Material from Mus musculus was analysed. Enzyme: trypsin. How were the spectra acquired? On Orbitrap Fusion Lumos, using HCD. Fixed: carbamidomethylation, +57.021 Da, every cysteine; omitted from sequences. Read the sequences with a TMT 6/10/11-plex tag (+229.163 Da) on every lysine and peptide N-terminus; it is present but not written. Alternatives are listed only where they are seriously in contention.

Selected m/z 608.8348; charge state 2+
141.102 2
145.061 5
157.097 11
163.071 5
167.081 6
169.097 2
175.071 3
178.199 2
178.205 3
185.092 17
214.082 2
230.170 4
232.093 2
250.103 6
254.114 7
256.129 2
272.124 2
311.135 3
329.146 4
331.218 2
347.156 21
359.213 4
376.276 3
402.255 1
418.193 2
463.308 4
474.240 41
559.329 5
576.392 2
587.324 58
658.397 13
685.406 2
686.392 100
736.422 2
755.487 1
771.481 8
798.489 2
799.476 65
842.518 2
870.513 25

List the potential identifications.
EDLVLAPSSG
Probability correct: 99%
Other contenders: none

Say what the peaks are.
163.071 y2, 250.103 y3, 347.156 y4, 418.193 y5, 359.213 b1, 474.240 b2, 587.324 b3, 686.392 b4, 799.476 b5, 870.513 b6, 145.061 y2-H2O, 232.093 y3-H2O, 329.146 y4-H2O, 331.218 a1, 559.329 a3, 658.397 a4, 771.481 a5, 842.518 a6, 141.102 AP-CO internal, 157.097 PS-CO internal, 167.081 PS-H2O internal, 169.097 AP internal, 175.071 SS internal, 185.092 PS internal, 254.114 PSS-H2O internal, 256.129 APS internal, 272.124 PSS internal, 230.170 whole tag

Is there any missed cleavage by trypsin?
Count: 0.